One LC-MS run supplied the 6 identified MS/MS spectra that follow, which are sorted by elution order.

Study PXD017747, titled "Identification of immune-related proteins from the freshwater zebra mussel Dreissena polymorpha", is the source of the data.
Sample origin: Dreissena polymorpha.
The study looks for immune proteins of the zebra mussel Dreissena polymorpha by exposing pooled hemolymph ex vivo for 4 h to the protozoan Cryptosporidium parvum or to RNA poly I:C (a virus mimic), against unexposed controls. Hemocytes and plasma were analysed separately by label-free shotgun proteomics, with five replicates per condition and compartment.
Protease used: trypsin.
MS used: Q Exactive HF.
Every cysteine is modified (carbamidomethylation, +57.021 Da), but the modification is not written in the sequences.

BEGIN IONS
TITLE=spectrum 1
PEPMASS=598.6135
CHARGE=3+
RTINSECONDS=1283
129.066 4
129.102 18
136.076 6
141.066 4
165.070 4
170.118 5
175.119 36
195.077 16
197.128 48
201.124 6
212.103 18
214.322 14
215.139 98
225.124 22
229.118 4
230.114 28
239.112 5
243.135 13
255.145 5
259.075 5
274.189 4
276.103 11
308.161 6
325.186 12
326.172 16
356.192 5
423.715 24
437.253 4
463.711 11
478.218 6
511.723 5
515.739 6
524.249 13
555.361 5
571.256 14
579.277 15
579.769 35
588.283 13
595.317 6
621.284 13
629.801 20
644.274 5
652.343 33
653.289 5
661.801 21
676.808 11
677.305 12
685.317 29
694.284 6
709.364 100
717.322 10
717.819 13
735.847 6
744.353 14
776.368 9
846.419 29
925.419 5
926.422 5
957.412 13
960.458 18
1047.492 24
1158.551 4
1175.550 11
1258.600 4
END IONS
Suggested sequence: ELTQM(ox)QSNHGGGTYVR
ID confidence: secure
Intensity explained: 67% | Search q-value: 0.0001 | Protein match: Short-chain collagen C4-like (DPMN_140526, A0A9D4JKG3)
Fragment assignments: 175.12 = y1 | 274.19 = y2 | 437.25 = y3 | 595.32 = y5 | 652.34 = y6 | 709.36 = y7 | 846.42 = y8 | 423.72 = y8^2 | 960.46 = y9 | 1047.49 = y10 | 524.25 = y10^2 | 1175.55 = y11 | 588.28 = y11^2 | 661.80 = y12^2 | 243.14 = b2 | 515.74 = y10-NH3^2 | 1158.55 = y11-NH3 | 579.28 = y11-H2O^2 | 579.77 = y11-NH3^2 | 1258.60 = y12-CH4SO | 629.80 = y12-CH4SO^2 | 653.29 = y12-NH3^2 | 717.32 = y13-NH3^2 | 225.12 = b2-H2O | 326.17 = b3-H2O | 215.14 = a2 | 212.10 = internal TQ-H2O | 230.11 = internal TQ | 276.10 = internal QM(ox) | 136.08 = immonium Y | 717.82 = y13-NH3^2 M+1

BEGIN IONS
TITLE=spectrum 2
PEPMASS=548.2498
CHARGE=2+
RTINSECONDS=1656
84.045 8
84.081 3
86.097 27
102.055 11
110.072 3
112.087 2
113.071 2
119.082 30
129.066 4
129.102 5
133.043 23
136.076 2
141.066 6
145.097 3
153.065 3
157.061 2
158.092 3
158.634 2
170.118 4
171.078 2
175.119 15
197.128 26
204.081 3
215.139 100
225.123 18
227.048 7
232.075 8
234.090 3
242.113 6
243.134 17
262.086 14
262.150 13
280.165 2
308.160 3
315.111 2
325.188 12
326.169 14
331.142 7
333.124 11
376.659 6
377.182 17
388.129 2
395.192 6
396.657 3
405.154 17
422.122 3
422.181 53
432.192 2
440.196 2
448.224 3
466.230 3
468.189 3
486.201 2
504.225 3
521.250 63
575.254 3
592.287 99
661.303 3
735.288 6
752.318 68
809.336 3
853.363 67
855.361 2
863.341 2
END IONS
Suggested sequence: ELTCAVCSR
ID confidence: secure
Intensity explained: 79% | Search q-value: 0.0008
Fragment assignments: 175.12 = y1 | 262.15 = y2 | 422.18 = y3 | 521.25 = y4 | 592.29 = y5 | 752.32 = y6 | 376.66 = y6^2 | 853.36 = y7 | 243.13 = b2 | 575.25 = b5 | 158.09 = y1-NH3 | 405.15 = y3-NH3 | 504.23 = y4-NH3 | 735.29 = y6-NH3 | 225.12 = b2-H2O | 326.17 = b3-H2O | 486.20 = b4-H2O | 102.06 = a1 | 215.14 = a2 | 204.08 = internal CA-CO | 232.08 = internal CA | 234.09 = internal TC-CO | 262.09 = internal TC | 315.11 = internal TCA-H2O | 331.14 = internal CAV | 333.12 = internal TCA | 432.19 = internal TCAV | 84.05 = immonium E-H2O | 86.10 = immonium L/I | 112.09 = immonium R-NH3 | 133.04 = immonium C(cam)

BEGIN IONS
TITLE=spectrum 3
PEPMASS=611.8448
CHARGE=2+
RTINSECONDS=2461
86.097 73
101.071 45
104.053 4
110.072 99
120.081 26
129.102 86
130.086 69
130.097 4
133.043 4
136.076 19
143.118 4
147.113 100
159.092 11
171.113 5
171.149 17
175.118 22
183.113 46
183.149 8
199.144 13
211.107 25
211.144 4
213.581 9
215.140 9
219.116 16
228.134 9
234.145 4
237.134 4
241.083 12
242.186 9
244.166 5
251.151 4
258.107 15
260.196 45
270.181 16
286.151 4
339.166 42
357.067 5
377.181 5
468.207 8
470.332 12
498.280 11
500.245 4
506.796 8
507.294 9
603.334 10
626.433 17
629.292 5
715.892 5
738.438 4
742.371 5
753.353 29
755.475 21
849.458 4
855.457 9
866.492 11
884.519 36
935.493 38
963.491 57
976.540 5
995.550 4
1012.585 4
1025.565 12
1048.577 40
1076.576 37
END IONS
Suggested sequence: (pyro)-QVQEERPILK
ID confidence: secure
Intensity explained: 71% | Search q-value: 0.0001 | Protein match: NTR domain-containing protein (DPMN_172131, A0A9D4E2J1)
Fragment assignments: 147.11 = y1 | 260.20 = y2 | 470.33 = y4 | 626.43 = y5 | 755.48 = y6 | 884.52 = y7 | 1012.59 = y8 | 506.80 = y8^2 | 211.11 = b2 | 339.17 = b3 | 468.21 = b4 | 753.35 = b6 | 377.18 = b6^2 | 963.49 = b8 | 1076.58 = b9 | 129.10 = y1-H2O | 130.09 = y1-NH3 | 242.19 = y2-H2O | 995.55 = y8-NH3 | 498.28 = y8-NH3^2 | 183.11 = a2 | 935.49 = a8 | 1048.58 = a9 | 603.33 = parent-NH3^2 | 183.15 = internal PI-CO | 211.14 = internal PI | 228.13 = internal VQ | 258.11 = internal QE | 286.15 = internal ER | 86.10 = immonium L/I | 101.07 = immonium Q | 507.29 = y8^2 M+1

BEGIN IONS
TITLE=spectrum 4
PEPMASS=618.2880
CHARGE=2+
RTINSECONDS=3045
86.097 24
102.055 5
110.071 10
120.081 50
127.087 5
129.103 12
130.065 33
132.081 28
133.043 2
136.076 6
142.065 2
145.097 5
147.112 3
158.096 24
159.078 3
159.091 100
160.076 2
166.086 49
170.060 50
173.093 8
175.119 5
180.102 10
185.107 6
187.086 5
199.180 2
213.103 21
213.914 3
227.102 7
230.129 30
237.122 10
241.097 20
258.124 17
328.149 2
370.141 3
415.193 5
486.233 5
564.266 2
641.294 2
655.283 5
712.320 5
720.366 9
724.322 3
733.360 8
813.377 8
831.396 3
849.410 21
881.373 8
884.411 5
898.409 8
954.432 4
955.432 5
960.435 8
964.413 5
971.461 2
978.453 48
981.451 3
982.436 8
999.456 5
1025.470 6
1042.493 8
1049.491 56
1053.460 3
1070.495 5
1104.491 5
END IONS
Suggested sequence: WAEERPETAF
ID confidence: secure
Intensity explained: 59% | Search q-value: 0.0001 | Protein match: Glutathione S-transferase (DPMN_004073, A0A9D4MPN1)
Fragment assignments: 166.09 = y1 | 237.12 = y2 | 564.27 = y5 | 720.37 = y6 | 849.41 = y7 | 978.45 = y8 | 1049.49 = y9 | 258.12 = b2 | 898.41 = b7 | 999.46 = b8 | 1070.50 = b9 | 831.40 = y7-H2O | 960.44 = y8-H2O | 655.28 = b5-NH3 | 328.15 = b5-NH3^2 | 881.37 = b7-NH3 | 981.45 = b8-H2O | 1053.46 = b9-NH3 | 230.13 = a2 | 971.46 = a8 | 1042.49 = a9 | 145.10 = internal TA-CO | 173.09 = internal TA | 227.10 = internal PE | 415.19 = internal EER | 486.23 = internal AEER | 102.06 = immonium E | 120.08 = immonium F | 159.09 = immonium W

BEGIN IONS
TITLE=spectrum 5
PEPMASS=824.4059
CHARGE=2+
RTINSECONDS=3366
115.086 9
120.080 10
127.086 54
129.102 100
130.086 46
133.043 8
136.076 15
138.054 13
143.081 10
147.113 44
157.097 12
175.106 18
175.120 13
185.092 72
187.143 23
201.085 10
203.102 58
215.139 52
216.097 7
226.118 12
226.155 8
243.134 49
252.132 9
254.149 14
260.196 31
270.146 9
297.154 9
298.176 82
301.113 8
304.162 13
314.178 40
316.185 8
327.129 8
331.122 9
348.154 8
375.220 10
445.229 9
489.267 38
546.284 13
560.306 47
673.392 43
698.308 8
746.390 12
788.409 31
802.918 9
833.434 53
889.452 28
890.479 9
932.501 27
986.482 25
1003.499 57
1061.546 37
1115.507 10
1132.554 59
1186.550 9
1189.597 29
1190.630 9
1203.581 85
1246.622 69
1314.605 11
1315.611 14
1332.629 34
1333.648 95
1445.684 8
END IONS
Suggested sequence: TTLEAENTDLANDLK
ID confidence: secure
Intensity explained: 64% | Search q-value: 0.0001 | Protein match: Myosin motor domain-containing protein (DPMN_026642, A0A9D4RDQ0)
Fragment assignments: 147.11 = y1 | 260.20 = y2 | 375.22 = y3 | 489.27 = y4 | 560.31 = y5 | 673.39 = y6 | 788.41 = y7 | 889.45 = y8 | 1003.50 = y9 | 1132.55 = y10 | 1203.58 = y11 | 1332.63 = y12 | 1445.68 = y13 | 203.10 = b2 | 316.19 = b3 | 445.23 = b4 | 129.10 = y1-H2O | 130.09 = y1-NH3 | 986.48 = y9-NH3 | 1115.51 = y10-NH3 | 1186.55 = y11-NH3 | 1314.61 = y12-H2O | 1315.61 = y12-NH3 | 185.09 = b2-H2O | 298.18 = b3-H2O | 175.11 = a2 | 187.14 = internal TL-CO | 201.09 = internal EA | 215.14 = internal TL | 216.10 = internal NT | 243.13 = internal LE | 301.11 = internal AND | 331.12 = internal NTD

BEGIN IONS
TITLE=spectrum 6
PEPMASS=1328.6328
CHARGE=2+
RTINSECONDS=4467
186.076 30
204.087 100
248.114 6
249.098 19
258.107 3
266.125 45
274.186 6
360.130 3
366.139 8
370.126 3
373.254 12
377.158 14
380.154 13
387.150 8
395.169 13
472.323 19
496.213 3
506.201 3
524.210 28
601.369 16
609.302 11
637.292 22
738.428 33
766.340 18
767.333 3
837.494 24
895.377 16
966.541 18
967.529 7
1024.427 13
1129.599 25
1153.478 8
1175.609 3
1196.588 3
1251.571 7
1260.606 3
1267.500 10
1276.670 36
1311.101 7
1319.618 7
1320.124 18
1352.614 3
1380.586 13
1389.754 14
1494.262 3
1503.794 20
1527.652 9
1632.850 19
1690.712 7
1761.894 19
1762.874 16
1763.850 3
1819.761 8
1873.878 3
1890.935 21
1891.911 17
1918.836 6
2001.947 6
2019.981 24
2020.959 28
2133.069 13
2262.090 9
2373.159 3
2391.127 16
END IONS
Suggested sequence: HQEEIEEEENLFYEVHEVVVR
ID confidence: secure
Intensity explained: 73% | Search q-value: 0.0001 | Protein match: phosphoenolpyruvate carboxykinase (GTP) (DPMN_174514, A0A9D4E6I1)
Fragment assignments: 274.19 = y2 | 373.25 = y3 | 472.32 = y4 | 601.37 = y5 | 738.43 = y6 | 837.49 = y7 | 966.54 = y8 | 1129.60 = y9 | 1276.67 = y10 | 1389.75 = y11 | 1503.79 = y12 | 1632.85 = y13 | 1761.89 = y14 | 1890.94 = y15 | 2019.98 = y16 | 2133.07 = y17 | 2262.09 = y18 | 2391.13 = y19 | 266.13 = b2 | 395.17 = b3 | 524.21 = b4 | 637.29 = b5 | 766.34 = b6 | 895.38 = b7 | 1024.43 = b8 | 1153.48 = b9 | 1267.50 = b10 | 1380.59 = b11 | 1527.65 = b12 | 1690.71 = b13 | 1819.76 = b14 | 1918.84 = b15 | 1873.88 = y15-NH3 | 2001.95 = y16-H2O | 2373.16 = y19-H2O | 1251.57 = y20-NH3^2 | 248.11 = b2-H2O | 249.10 = b2-NH3 | 377.16 = b3-H2O | 506.20 = b4-H2O | 496.21 = a4 | 609.30 = a5 | 1319.62 = parent-H2O^2 | 1320.12 = parent-NH3^2 | 258.11 = internal QE | 387.15 = internal QEE